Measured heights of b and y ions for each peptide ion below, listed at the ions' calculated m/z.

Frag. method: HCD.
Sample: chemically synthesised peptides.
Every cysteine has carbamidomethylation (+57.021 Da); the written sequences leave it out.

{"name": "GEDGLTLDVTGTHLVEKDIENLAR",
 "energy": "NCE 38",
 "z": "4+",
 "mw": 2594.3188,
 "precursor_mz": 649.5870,
 "masses": [175.1190, 187.0713, 246.1561, 302.0983, 359.1198, 359.2401, 472.2038, 473.2831, 479.6001, 479.7694, 513.2826, 532.2898, 544.2908, 565.9724, 573.2515, 593.8250, 598.9951, 602.3256, 637.3375, 650.3670, 675.0321, 686.3356, 715.4097, 718.8964, 769.4203, 797.9310, 830.4366, 848.4548, 883.4520, 897.9891, 955.5025, 958.5316, 1012.0446, 1062.5684, 1087.5742, 1186.6426, 1299.7267, 1436.7856, 1537.8333, 1594.8547, 1695.9025],
 "heights": [38, 100, 14, 26, 15, 10, 6, 44, 3, 5, 1, 2, 4, 5, 2, 5, 3, 46, 8, 15, 2, 2, 76, 41, 14, 35, 64, 81, 2, 33, 81, 44, 16, 14, 70, 87, 45, 11, 3, 5, 2],
 "ann": ["y1", "b2", "y2", "b3", "b4", "y3", "b5", "y4", "y12^3+", "y8^2+", "y13^3+", "y14^3+", "y9^2+", "y15^3+", "b6", "y10^2+", "y16^3+", "y5", "y17^3+", "y11^2+", "y18^3+", "b7", "y6", "y12^2+", "y13^2+", "y14^2+", "y7", "y15^2+", "b17^2+", "y16^2+", "y17^2+", "y8", "y18^2+", "y19^2+", "y9", "y10", "y11", "y12", "y13", "y14", "y15"]}

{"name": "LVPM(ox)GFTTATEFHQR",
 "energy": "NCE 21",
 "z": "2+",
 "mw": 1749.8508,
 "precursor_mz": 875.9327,
 "masses": [175.1190, 213.1598, 303.1775, 440.2365, 457.2479, 587.3049, 661.3378, 716.3475, 769.8564, 817.3951, 819.3907, 888.4323, 989.4799, 1035.5179, 1090.5276, 1294.6174, 1311.6289, 1538.7057],
 "heights": [1, 1, 1, 1, 1, 1, 1, 1, 100, 1, 1, 1, 1, 1, 2, 1, 1, 1],
 "ann": ["y1", "b2", "y2", "y3", "b4", "y4", "b6", "y5", "y13^2+", "y6", "y14^2+", "y7", "y8", "b10", "y9", "y11", "b12", "y13"]}

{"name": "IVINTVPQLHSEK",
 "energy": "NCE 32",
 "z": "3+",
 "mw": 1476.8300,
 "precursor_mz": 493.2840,
 "masses": [147.1128, 213.1598, 276.1554, 326.2438, 363.1874, 371.1981, 419.7245, 469.2587, 500.2463, 613.3304, 741.3890, 838.4418, 937.5101, 1038.5579],
 "heights": [10, 40, 2, 1, 7, 1, 28, 1, 12, 8, 3, 100, 4, 2],
 "ann": ["y1", "b2", "y2", "b3", "y3", "y6^2+", "y7^2+", "y8^2+", "y4", "y5", "y6", "y7", "y8", "y9"]}

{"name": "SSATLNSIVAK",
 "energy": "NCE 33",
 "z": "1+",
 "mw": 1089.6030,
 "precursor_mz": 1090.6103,
 "masses": [147.1128, 218.1499, 246.1084, 317.2183, 347.1561, 430.3024, 460.2402, 517.3344, 574.2831, 631.3774, 661.3151, 744.4614, 774.3992, 845.5091, 873.4677, 916.5462, 944.5048],
 "heights": [18, 32, 10, 71, 71, 55, 55, 79, 31, 75, 100, 25, 29, 17, 21, 13, 11],
 "ann": ["y1", "y2", "b3", "y3", "b4", "y4", "b5", "y5", "b6", "y6", "b7", "y7", "b8", "y8", "b9", "y9", "b10"]}

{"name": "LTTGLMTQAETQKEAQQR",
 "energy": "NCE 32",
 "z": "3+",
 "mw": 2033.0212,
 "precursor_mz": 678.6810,
 "masses": [175.1190, 215.1390, 303.1775, 373.2082, 431.2361, 494.7621, 502.2732, 559.2834, 594.8020, 631.3158, 658.8313, 709.3552, 759.4108, 774.8754, 831.4174, 859.9282, 887.4694, 910.4520, 930.4620, 960.9758, 988.5170, 1117.5596, 1188.5967, 1316.6553, 1417.7030],
 "heights": [12, 31, 8, 10, 9, 7, 30, 3, 23, 27, 18, 77, 26, 100, 27, 55, 14, 81, 2, 22, 36, 29, 34, 15, 13],
 "ann": ["y1", "b2", "y2", "b4", "y3", "y8^2+", "y4", "y9^2+", "y10^2+", "y5", "y11^2+", "y12^2+", "y6", "y13^2+", "y14^2+", "y15^2+", "y7", "y16^2+", "b17^2+", "y17^2+", "y8", "y9", "y10", "y11", "y12"]}

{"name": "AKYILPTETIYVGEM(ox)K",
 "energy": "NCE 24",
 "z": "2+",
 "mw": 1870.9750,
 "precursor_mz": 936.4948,
 "masses": [147.1128, 200.1394, 294.1482, 363.2027, 423.1908, 476.2867, 480.2122, 579.2807, 589.3708, 642.3130, 686.4236, 698.8550, 742.3440, 787.4713, 836.9288, 855.4280, 900.9763, 916.5139, 956.4758, 1017.5615, 1085.5183, 1130.6456, 1186.5660, 1283.6188, 1293.7089, 1392.7773, 1396.7029, 1509.7869, 1578.8414, 1672.8502],
 "heights": [1, 12, 5, 11, 1, 23, 12, 5, 59, 4, 2, 3, 7, 1, 3, 2, 2, 2, 4, 1, 1, 3, 3, 100, 2, 4, 22, 8, 2, 6],
 "ann": ["y1", "b2", "y2", "b3", "y3", "b4", "y4", "y5", "b5", "y11^2+", "b6", "y12^2+", "y6", "b7", "y14^2+", "y7", "y15^2+", "b8", "y8", "b9", "y9", "b10", "y10", "y11", "b11", "b12", "y12", "y13", "b14", "y14"]}

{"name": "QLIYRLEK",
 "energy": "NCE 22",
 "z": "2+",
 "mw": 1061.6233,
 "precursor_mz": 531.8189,
 "masses": [147.1128, 242.1499, 276.1554, 354.7056, 355.2340, 389.2395, 411.2476, 458.7662, 467.7896, 545.3406, 708.4039, 787.4825, 821.4880, 916.5251, 934.5720],
 "heights": [30, 45, 7, 2, 17, 2, 8, 26, 7, 11, 49, 3, 100, 30, 14],
 "ann": ["y1", "b2", "y2", "y5^2+", "b3", "y3", "y6^2+", "b7^2+", "y7^2+", "y4", "y5", "b6", "y6", "b7", "y7"]}

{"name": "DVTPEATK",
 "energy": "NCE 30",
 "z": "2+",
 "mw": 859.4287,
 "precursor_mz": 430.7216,
 "masses": [147.1128, 215.1026, 248.1605, 273.1501, 316.1503, 319.1976, 323.6740, 413.2031, 448.2402, 545.2930, 646.3406],
 "heights": [24, 48, 4, 16, 4, 17, 11, 4, 8, 80, 100],
 "ann": ["y1", "b2", "y2", "y5^2+", "b3", "y3", "y6^2+", "b4", "y4", "y5", "y6"]}

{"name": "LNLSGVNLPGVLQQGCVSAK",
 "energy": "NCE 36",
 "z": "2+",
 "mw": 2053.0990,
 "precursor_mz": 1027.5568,
 "masses": [147.1128, 218.1499, 228.1343, 305.1819, 341.2183, 404.2504, 428.2504, 485.2718, 564.2810, 584.3402, 621.3025, 698.3832, 749.3610, 811.4672, 877.4196, 990.5037, 1089.5721, 1146.5936, 1243.6464, 1356.7303, 1470.7733, 1626.8632],
 "heights": [11, 10, 100, 27, 23, 10, 6, 6, 13, 14, 45, 11, 27, 9, 16, 25, 4, 10, 85, 4, 5, 2],
 "ann": ["y1", "y2", "b2", "y3", "b3", "y4", "b4", "b5", "y5", "b6", "y6", "b7", "y7", "b8", "y8", "y9", "y10", "y11", "y12", "y13", "y14", "y16"]}

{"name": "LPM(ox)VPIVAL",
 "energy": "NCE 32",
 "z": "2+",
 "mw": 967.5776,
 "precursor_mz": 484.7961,
 "masses": [132.1019, 203.1390, 211.1441, 457.2479, 554.3007, 667.3848, 766.4532],
 "heights": [83, 43, 13, 53, 18, 100, 36],
 "ann": ["y1", "y2", "b2", "b4", "b5", "b6", "b7"]}

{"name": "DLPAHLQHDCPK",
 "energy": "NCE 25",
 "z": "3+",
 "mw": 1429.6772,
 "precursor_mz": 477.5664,
 "masses": [147.1128, 229.1183, 244.1656, 326.1711, 328.6447, 397.2082, 404.1962, 449.2160, 456.7379, 517.7454, 519.2231, 553.2640, 594.2667, 601.7904, 642.7932, 656.2820, 658.3324, 775.4097, 784.3406, 897.4247, 1034.4836, 1105.5208],
 "heights": [1, 8, 2, 1, 1, 1, 2, 1, 1, 9, 1, 6, 1, 100, 1, 2, 1, 1, 2, 2, 1, 1],
 "ann": ["y1", "b2", "y2", "b3", "y5^2+", "b4", "y3", "y7^2+", "b8^2+", "y8^2+", "y4", "y9^2+", "b10^2+", "y10^2+", "b11^2+", "y5", "y11^2+", "b7", "y6", "y7", "y8", "y9"]}

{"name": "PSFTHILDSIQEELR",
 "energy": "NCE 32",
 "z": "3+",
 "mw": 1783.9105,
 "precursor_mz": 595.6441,
 "masses": [175.1190, 185.0921, 285.6372, 288.2030, 332.1605, 337.6770, 342.1792, 394.2191, 398.7213, 417.2456, 433.2082, 456.2347, 499.7507, 546.2882, 570.2671, 620.3220, 674.3468, 676.8621, 683.3511, 727.3859, 787.4308, 796.4352, 800.9201, 844.4361, 874.4629, 911.4622, 989.4898, 998.4942, 1102.5739, 1111.5782, 1215.6580, 1352.7168],
 "heights": [13, 9, 23, 14, 1, 4, 27, 1, 10, 20, 5, 32, 27, 54, 50, 4, 100, 10, 25, 9, 15, 10, 6, 30, 30, 11, 54, 34, 50, 5, 12, 1],
 "ann": ["y1", "b2", "b5^2+", "y2", "b3", "y5^2+", "b6^2+", "y6^2+", "b7^2+", "y3", "b4", "b8^2+", "b9^2+", "y4", "b5", "b11^2+", "y5", "y11^2+", "b6", "y12^2+", "y6", "b7", "y13^2+", "y14^2+", "y7", "b8", "y8", "b9", "y9", "b10", "y10", "y11"]}